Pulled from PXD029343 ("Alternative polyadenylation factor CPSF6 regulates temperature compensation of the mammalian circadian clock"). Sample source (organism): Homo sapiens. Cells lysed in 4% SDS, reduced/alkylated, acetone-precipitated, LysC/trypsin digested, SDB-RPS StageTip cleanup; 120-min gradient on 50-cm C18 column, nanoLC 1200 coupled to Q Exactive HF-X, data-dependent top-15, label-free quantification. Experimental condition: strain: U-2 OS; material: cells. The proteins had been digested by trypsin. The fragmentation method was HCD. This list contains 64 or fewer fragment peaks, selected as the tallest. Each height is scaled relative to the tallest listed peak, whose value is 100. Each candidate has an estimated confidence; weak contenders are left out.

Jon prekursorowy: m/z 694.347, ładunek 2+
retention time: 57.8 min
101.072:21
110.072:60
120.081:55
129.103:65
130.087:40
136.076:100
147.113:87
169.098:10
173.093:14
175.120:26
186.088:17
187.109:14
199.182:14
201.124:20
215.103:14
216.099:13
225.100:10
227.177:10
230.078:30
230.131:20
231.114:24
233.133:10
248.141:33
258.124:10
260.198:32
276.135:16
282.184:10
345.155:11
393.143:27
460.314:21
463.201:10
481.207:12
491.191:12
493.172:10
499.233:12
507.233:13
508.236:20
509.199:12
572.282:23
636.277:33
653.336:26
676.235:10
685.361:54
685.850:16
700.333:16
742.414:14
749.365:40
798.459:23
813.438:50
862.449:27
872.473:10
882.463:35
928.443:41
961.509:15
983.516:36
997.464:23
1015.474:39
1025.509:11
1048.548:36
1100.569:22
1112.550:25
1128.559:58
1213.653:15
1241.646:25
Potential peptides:
- QFSYLIENM(+15.99)AR	highly likely
Modifications: oxidation on M9
Monoisotopic mass: 1386.6602 Da
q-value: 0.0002
Stretches of unproven order: Q1-F2, N8-A10
Fragment annotation:
101.07 → a1+
120.08 → imm. F
136.08 → imm. Y
175.12 → y1+
248.14 → a2+
258.12 → b2-H2O+
276.14 → b2+
345.16 → b3-H2O+
507.23 → y4+
509.20 → b4-NH3+
572.28 → y5-CH4SO+
636.28 → y5+
685.36 → y6-CH4SO+
749.37 → y6+
862.45 → y7+
961.51 → y8-CH4SO+
1025.51 → y8+
1048.55 → y9-CH4SO+
1112.55 → y9+